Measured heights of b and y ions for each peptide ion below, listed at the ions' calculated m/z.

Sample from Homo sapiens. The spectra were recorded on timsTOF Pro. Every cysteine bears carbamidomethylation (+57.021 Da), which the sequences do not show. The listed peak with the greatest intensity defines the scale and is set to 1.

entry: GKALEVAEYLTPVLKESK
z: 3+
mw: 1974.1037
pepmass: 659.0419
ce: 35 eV
MZ: [234.14,400.75,491.28,499.29,598.36,604.37,686.38,703.43,798.44,800.49,901.54,961.50]
RelativeIntensity: [0.74,0.75,0.56,0.60,0.56,0.37,0.35,0.35,0.50,1.00,0.35,0.45]
ion: ["y2","y7 2+","y4","b5","b6","y5","b13 2+","y6","b8","y7","y8","b9"]

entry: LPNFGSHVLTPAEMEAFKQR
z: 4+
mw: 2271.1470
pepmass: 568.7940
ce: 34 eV
MZ: [431.27,578.34,603.80,649.38,654.32,753.37,778.42,852.44,909.46,965.52,1038.50,1049.52,1066.57,1109.54,1206.59]
RelativeIntensity: [0.57,0.62,0.77,0.66,1.00,0.27,0.58,0.50,0.35,0.53,0.59,0.69,0.31,0.27,0.41]
ion: ["y3","y4","y10 2+","y5","y11 2+","b7","y6","b8","y7","b9","y8","b19 2+","b10","y9","y10"]

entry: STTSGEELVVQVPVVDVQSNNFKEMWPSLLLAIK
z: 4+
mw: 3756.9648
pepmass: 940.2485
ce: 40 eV
MZ: [427.79,444.32,692.27,805.36,845.47,854.57,902.49,904.43,946.01,1003.49,1010.04,1040.65,1117.09,1131.55,1229.63,1230.62,1264.68,1378.25]
RelativeIntensity: [0.73,0.63,0.27,0.46,0.48,0.49,0.07,1.00,0.61,0.63,0.65,0.75,0.56,0.37,0.40,0.47,0.47,0.49]
ion: ["y8 2+","y4","b7","b8","y14 2+","y8","y15 2+","b9","y16 2+","b10","y17 2+","y9","y19 2+","b11","b23 2+","b12","y22 2+","y24 2+"]

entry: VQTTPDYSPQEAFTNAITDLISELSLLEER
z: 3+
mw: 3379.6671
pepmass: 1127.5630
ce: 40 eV
MZ: [433.20,659.37,746.40,892.40,988.53,1476.23]
RelativeIntensity: [0.25,1.00,0.69,0.60,0.26,0.54]
ion: ["y3","y5","y6","b8","y8","y26 2+"]

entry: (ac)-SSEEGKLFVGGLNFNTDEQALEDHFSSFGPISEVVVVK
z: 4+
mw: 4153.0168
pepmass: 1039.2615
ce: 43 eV
MZ: [345.25,346.12,444.32,485.30,623.82,754.38,759.46,773.37,816.44,920.44,938.48,969.60,1019.50,1030.54,1076.53,1133.55,1246.63,1267.13,1324.15,1447.66,1491.18]
RelativeIntensity: [0.65,0.49,0.62,0.15,0.70,0.83,0.41,0.79,0.68,0.31,1.00,0.08,0.34,0.32,0.52,0.31,0.30,0.52,0.42,0.66,0.39]
ion: ["y3","b3","y4","y9 2+","b12 2+","b14 2+","y7","b7","y15 2+","b8","y17 2+","y9","b9","y19 2+","b10","b11","b12","y23 2+","y24 2+","b26 2+","b27 2+"]

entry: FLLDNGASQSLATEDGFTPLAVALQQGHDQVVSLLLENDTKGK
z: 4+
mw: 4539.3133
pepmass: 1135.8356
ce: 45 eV
MZ: [332.23,374.24,731.37,818.40,904.47,926.99,946.46,1196.65,1217.62,1217.67,1447.71,1461.29]
RelativeIntensity: [0.92,0.81,0.26,0.32,0.48,1.00,0.69,0.69,0.14,0.59,0.42,0.77]
ion: ["y3","b3","b7","b8","y8","y17 2+","b9","y22 2+","b12","y11","b14","y27 2+"]

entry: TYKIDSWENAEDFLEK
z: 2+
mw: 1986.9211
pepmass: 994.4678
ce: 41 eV
MZ: [506.30,708.36,851.41,965.46,1023.48,1094.50,1367.61]
RelativeIntensity: [0.74,0.64,1.00,0.62,0.77,0.85,0.57]
ion: ["b4","b6","y7","y8","b8","y9","y11"]

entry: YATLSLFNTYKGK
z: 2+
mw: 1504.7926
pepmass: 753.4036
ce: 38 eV
MZ: [235.11,336.16,596.34,649.36,710.38,857.45,970.54,1057.57,1170.65,1271.70]
RelativeIntensity: [0.73,0.96,1.00,0.23,0.48,0.83,0.72,0.39,0.32,0.34]
ion: ["b2","b3","y5","b6","y6","y7","y8","y9","y10","y11"]

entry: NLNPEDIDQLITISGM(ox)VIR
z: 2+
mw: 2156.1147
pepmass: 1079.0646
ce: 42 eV
MZ: [342.18,387.27,591.33,678.36,796.38,892.49,1005.58,1152.55,1361.75]
RelativeIntensity: [0.87,0.29,0.74,0.41,0.47,1.00,0.11,0.65,0.52]
ion: ["b3","y3","y5","y6","b7","y8","y9","b10","y12"]

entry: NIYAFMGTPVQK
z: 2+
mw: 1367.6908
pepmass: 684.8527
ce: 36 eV
MZ: [228.13,391.20,462.23,471.29,609.30,629.36,760.40,907.47,978.51,1141.57]
RelativeIntensity: [0.93,1.00,0.67,0.46,0.57,0.90,0.47,0.08,0.48,0.80]
ion: ["b2","b3","b4","y4","b5","y6","y7","y8","y9","y10"]

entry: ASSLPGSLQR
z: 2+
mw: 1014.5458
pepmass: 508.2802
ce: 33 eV
MZ: [416.26,503.29,560.32,657.37,770.45]
RelativeIntensity: [0.78,1.00,0.84,0.76,0.72]
ion: ["y3","y4","y5","y6","y7"]